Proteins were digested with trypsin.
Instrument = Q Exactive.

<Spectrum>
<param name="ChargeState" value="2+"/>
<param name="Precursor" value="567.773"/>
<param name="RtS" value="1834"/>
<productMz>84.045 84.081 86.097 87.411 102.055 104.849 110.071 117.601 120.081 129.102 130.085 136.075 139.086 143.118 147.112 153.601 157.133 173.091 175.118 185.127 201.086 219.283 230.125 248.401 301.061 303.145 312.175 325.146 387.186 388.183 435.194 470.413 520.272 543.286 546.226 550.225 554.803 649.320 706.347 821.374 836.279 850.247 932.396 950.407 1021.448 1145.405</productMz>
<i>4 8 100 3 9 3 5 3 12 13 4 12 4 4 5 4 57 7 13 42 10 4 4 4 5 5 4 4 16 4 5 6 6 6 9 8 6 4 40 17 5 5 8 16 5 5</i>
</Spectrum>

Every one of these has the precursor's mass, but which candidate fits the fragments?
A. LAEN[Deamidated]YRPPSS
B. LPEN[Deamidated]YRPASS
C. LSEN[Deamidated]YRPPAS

Answer: A
Matching b and y ions: 7 for A, 1 for B and 1 for C.

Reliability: firm
Matched peaks: immonium E-18 (84.045), immonium L/I (86.097), immonium E (102.055), immonium Y (136.075), a2 (157.133), internal-AE-28 (173.091), b2 (185.127), internal-AE (201.086), y4 (387.186), internal-N[Deamidated]YR (435.194), y5 (543.286), y6 (706.347), y7 (821.374), y8 (950.407), y9 (1021.448)